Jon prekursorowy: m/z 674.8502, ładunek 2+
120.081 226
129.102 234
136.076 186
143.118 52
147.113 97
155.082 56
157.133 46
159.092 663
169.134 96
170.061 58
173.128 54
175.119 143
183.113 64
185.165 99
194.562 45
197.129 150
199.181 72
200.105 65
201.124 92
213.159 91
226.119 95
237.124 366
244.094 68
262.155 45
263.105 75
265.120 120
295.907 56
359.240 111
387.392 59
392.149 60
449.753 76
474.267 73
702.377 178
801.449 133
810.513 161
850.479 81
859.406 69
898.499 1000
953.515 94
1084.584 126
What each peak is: 175.12 [y1] | 359.24 [y3] | 474.27 [y4] | 702.38 [y6] | 801.45 [y7] | 898.50 [y8] | 449.75 [y8^2+] | 1084.58 [y9] | 265.12 [b2] | 237.12 [a2] | 169.13 [internal PV-CO] | 185.17 [internal VI-CO] | 197.13 [internal PV] | 213.16 [internal VI] | 136.08 [Y immonium] | 159.09 [W immonium]
Top hit: TYWPVIDDALR
Assignment confidence: very high, 99%
PTMs: none | Elemental formula: C63H93N15O18 | Mass error: +2.6 ppm | Matched intensity: 64% | Backbone bonds with an ion: 7 of 10 | Measured neutral mass: 1347.686 Da

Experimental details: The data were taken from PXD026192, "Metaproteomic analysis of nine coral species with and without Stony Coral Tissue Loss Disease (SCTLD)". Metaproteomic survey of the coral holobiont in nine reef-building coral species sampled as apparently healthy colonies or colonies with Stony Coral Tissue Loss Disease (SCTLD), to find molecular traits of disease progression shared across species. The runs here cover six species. Conditions of this sample: organism: Pseudodiploria strigosa; material: coral nubbin (tissue with skeleton). Digestion: trypsin. MS instrument: Orbitrap Fusion Lumos.